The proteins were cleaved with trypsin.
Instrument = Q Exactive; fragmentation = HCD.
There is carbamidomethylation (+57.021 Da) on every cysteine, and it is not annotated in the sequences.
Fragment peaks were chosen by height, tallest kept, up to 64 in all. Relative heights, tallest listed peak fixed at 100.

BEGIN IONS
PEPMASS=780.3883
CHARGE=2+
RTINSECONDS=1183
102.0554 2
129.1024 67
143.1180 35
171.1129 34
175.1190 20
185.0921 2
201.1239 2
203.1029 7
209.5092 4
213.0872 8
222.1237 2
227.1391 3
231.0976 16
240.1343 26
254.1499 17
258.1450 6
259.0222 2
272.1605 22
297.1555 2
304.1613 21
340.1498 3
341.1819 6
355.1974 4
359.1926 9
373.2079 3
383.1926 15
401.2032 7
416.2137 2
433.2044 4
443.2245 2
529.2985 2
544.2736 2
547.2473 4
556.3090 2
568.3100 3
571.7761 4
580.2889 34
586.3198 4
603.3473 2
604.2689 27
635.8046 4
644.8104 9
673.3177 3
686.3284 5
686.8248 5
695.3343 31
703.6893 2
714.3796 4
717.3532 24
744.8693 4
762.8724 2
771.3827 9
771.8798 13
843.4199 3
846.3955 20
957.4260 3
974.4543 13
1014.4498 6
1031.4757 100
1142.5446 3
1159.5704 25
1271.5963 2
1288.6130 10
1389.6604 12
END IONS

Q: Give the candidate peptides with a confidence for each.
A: AVTEKGQELGNEER
Probability: 0.99
Other possibilities: n/a

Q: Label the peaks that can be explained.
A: Imm-E at 102.0554, a2 at 143.1180, b2 at 171.1129, y1 at 175.1190, int VT at 201.1239, int TE-28 at 203.1029, int TE-18 at 213.0872, int TE at 231.0976, int EK-18 at 240.1343, b3-18 at 254.1499, int EK at 258.1450, b3 at 272.1605, y2 at 304.1613, int TEK-18 at 341.1819, int TEK at 359.1926, a4 at 373.2079, b4-18 at 383.1926, b4 at 401.2032, int TEKG at 416.2137, y3 at 433.2044, int EKGQ at 443.2245, b5 at 529.2985, y4 at 547.2473, b6-18 at 568.3100, y10-17^2+ at 571.7761, y10^2+ at 580.2889, b6 at 586.3198, y5 at 604.2689, y11-18^2+ at 635.8046, y11^2+ at 644.8104, y12-18^2+ at 686.3284, y12-17^2+ at 686.8248, y12^2+ at 695.3343, b7 at 714.3796, y6 at 717.3532, y13^2+ at 744.8693, p-18^2+ at 771.3827, p-17^2+ at 771.8798, b8 at 843.4199, y7 at 846.3955, y8-17 at 957.4260, y8 at 974.4543, y9-17 at 1014.4498, y9 at 1031.4757, y10-17 at 1142.5446, y10 at 1159.5704, y11-17 at 1271.5963, y11 at 1288.6130, y12 at 1389.6604

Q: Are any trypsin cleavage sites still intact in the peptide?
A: Missed after K5; count 1.